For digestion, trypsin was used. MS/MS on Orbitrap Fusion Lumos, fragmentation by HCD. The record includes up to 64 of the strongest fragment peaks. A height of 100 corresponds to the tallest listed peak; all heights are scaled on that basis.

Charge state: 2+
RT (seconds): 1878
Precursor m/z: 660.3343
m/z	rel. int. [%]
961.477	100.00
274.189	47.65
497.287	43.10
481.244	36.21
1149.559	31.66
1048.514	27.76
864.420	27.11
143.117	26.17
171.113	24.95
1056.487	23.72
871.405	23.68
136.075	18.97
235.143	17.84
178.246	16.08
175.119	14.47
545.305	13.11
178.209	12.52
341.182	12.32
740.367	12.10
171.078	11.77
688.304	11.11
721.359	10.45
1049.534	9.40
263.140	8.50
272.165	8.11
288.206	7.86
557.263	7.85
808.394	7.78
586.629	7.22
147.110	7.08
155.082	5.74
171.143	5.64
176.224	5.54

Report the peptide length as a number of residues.
Residue count: 13.

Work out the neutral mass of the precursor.
1318.654 Da [(m/z − 1.00728) × 2].

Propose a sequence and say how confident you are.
{"AVTSPGFDVGDVR": "high, 99%"}

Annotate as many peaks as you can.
{"a(2)": 143.117, "PG internal": 155.082, "b(2)": 171.113, "y(1)": 175.119, "b(3)": 272.165, "y(2)": 274.189, "b(4)-18": 341.182, "y(9)^2": 481.244, "y(5)": 545.305, "y(8)": 864.420, "y(9)": 961.477, "y(10)": 1048.514, "y(11)": 1149.559}